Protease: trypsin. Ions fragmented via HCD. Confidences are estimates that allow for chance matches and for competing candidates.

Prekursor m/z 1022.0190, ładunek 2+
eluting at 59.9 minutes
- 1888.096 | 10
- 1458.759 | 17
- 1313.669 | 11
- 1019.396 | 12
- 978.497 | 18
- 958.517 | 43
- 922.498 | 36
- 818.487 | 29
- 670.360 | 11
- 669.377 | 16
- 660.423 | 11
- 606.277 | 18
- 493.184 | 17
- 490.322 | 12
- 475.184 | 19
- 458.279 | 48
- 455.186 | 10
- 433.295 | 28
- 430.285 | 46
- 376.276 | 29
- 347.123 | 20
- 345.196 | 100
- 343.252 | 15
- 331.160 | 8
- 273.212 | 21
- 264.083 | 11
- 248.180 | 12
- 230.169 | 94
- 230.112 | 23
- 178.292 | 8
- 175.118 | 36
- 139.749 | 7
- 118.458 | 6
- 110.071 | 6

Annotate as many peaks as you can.
376.276 [y1], 433.295 [y2], 660.423 [y5], 818.487 [y7], 345.196 [b1], 458.279 [b2], 669.377 [b4], 430.285 [a2], 230.169 [intact tag]

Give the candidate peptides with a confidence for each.
[TMT6plex]-DIPNM[Oxidation]FM[Oxidation]DSAGGLGK[TMT6plex] (very strong)

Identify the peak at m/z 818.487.
m/z 818.487 represents y7, namely the last 7 residues (SAGGLGK), charge 1+.

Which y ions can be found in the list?
y1, y2, y5 and y7.